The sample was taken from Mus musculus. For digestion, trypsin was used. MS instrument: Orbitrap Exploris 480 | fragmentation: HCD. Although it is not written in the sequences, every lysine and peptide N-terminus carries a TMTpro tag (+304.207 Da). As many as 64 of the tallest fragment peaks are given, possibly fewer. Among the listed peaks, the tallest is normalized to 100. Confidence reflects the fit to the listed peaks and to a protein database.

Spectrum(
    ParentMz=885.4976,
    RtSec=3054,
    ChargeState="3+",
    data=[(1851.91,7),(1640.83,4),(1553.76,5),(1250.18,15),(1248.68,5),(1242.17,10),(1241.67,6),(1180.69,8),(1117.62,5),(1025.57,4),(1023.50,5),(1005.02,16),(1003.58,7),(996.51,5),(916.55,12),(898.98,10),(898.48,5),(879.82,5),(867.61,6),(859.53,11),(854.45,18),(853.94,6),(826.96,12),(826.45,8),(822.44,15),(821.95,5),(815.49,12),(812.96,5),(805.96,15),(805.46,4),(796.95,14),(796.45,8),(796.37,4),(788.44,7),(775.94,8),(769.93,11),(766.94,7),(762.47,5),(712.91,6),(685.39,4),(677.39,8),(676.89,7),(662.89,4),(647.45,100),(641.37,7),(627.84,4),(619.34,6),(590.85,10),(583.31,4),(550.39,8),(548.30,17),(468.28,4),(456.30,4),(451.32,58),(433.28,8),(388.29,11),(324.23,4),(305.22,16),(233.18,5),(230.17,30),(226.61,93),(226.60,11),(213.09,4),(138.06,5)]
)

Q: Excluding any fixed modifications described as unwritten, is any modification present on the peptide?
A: Negative.

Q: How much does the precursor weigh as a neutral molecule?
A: 2653.471 Da, from (m/z − 1.00728) × 3.

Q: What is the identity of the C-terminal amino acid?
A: Lysine (K)

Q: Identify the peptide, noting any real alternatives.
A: QDAKETAANNSGPDPVK (prob. 99%)

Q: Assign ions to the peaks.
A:
* 451.32 = y1
* 550.39 = y2
* 647.45 = y3
* 324.23 = y3^2+
* 762.47 = y4
* 859.53 = y5
* 916.55 = y6
* 1003.58 = y7
* 1117.62 = y8
* 433.28 = b1
* 548.30 = b2
* 619.34 = b3
* 1180.69 = b5
* 590.85 = b5^2+
* 641.37 = b6^2+
* 676.89 = b7^2+
* 826.45 = b10^2+
* 898.48 = b12^2+
* 879.82 = precursor-17^3+
* 305.22 = cleaved tag
* 677.39 = b7^2+ 13C
* 826.96 = b10^2+ 13C
* 898.98 = b12^2+ 13C

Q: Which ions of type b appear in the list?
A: b1, b2, b3, b5, b6, b7, b10 and b12.

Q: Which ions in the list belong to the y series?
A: y1, y2, y3, y4, y5, y6, y7 and y8.

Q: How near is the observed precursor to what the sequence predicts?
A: The computed m/z is 885.4904; the error is therefore +8.2 ppm.